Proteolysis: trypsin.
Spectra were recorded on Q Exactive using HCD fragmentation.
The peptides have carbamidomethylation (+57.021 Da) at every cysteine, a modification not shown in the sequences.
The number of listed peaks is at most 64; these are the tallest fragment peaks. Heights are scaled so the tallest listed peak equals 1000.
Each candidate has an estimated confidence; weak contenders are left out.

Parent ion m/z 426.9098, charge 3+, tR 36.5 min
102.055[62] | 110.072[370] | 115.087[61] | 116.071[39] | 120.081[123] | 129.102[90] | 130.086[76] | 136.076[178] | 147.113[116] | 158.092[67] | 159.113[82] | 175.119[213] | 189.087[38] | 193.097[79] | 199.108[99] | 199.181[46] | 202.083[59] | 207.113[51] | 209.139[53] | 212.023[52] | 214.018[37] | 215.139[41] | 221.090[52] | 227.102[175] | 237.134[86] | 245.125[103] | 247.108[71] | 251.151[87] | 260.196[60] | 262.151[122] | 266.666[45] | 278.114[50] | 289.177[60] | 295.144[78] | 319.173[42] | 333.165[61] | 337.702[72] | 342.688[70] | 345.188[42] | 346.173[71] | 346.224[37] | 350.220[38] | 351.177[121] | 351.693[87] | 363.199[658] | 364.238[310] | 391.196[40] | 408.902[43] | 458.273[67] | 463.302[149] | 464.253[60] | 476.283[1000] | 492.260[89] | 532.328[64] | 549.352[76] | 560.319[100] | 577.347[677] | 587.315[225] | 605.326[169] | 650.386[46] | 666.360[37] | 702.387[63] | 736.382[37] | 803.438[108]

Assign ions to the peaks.
175.119: y1 | 262.151: y2 | 363.199: y3 | 476.283: y4 | 605.326: y5 | 351.693: y6^2+ | 364.238: b3 | 463.302: b4 | 577.347: b5 | 289.177: b5^2+ | 337.702: b6^2+ | 803.438: b7 | 158.092: y1-NH3 | 245.125: y2-NH3 | 345.188: y3-H2O | 346.173: y3-NH3 | 458.273: y4-H2O | 587.315: y5-H2O | 342.688: y6-H2O^2+ | 346.224: b3-H2O | 560.319: b5-NH3 | 199.181: a2 | 549.352: a5 | 189.087: internal-TS | 199.108: internal-PE-CO | 209.139: internal-HV-CO | 215.139: internal-IT | 227.102: internal-PE | 237.134: internal-HV | 251.151: internal-LH | 350.220: internal-LHV | 351.177: internal-HVN | 102.055: Imm-E | 110.072: Imm-H

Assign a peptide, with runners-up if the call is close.
LLHVNPEITSR - 0.99

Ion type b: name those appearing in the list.
b3, b4, b5, b6 and b7.

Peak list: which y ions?
y1, y2, y3, y4, y5 and y6.